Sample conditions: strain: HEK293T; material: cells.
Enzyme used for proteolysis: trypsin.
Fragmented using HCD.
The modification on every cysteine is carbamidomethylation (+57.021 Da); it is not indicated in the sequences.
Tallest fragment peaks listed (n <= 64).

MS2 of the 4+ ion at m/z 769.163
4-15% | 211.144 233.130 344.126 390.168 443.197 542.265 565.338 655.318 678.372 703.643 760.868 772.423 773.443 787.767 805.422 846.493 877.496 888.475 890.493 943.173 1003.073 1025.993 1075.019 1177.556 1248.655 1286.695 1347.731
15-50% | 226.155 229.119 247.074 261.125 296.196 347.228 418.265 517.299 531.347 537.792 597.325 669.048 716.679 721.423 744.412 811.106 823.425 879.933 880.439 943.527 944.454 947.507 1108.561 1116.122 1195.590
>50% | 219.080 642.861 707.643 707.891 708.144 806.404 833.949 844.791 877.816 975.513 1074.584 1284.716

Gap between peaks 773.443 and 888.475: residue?
Gap: 115.032 | Match: aspartate (D) | Residue mass: 115.027

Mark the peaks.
{"211.144": "int(IP)", "219.080": "a2", "226.155": "int(PK)", "247.074": "b2", "296.196": "int(PVV)", "344.126": "b3", "443.197": "b4", "517.299": "y5", "537.792": "y10++", "542.265": "b5", "565.338": "int(PEPKI)", "597.325": "int(PVVTAE)", "642.861": "y12++", "669.048": "y19+++", "678.372": "y13++", "707.643": "y27++++", "707.891": "y27++++ 13C", "708.144": "y27++++ 13C2", "744.412": "y21+++", "773.443": "y7", "811.106": "y23+++", "833.949": "y16++", "844.791": "y24+++", "877.816": "y25+++", "888.475": "y8", "890.493": "y17++", "943.173": "y27+++", "947.507": "b27+++", "975.513": "y9", "1003.073": "y19++", "1074.584": "y10", "1116.122": "y21++", "1284.716": "y12"}

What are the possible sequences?
DMPVVTAEPEPKIPDVAPIVSDQKPSVSK
Match confidence: firm, 99%